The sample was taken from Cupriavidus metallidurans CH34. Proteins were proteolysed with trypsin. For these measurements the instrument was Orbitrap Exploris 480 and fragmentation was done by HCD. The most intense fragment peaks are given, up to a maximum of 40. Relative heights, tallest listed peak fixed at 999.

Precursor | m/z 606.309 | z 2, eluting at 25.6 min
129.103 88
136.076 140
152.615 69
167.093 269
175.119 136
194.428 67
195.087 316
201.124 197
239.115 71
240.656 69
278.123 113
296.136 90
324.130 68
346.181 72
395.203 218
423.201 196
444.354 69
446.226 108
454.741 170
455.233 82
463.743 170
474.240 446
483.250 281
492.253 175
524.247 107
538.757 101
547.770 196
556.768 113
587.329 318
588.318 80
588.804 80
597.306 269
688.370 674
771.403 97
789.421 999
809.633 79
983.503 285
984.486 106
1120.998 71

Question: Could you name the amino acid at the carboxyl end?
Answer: It is arginine (R).

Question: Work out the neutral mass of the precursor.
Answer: Result 1210.603 Da; calc: (m/z − 1.00728) × 2.

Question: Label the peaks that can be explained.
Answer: 175.119 y1; 346.181 y3; 474.240 y5; 587.329 y6; 688.370 y7; 789.421 y8; 463.743 y9^2; 983.503 y10; 492.253 y10^2; 556.768 y11^2; 423.201 b4; 524.247 b5; 771.403 y8-18; 454.741 y9-18^2; 455.233 y9-17^2; 483.250 y10-18^2; 547.770 y11-18^2; 201.124 a2; 395.203 a4; 597.306 parent-18^2; 167.093 internal GH-28; 195.087 internal GH; 239.115 internal HT; 278.123 internal GHT-18; 296.136 internal GHT; 324.130 internal EGH

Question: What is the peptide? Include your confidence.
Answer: VEGHTTIGAGNR, probability 0.99

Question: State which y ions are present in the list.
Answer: y1, y3, y5, y6, y7, y8, y9, y10 and y11.

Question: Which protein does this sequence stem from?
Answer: Acyl-[acyl-carrier-protein]--UDP-N-acetylglucosamine O-acyltransferase (lpxA, Q1LNE6), residues 46 to 57.

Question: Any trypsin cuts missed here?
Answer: None were missed.

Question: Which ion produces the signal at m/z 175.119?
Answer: At m/z 175.119: y1, corresponding to the last residue (R), charge 1+.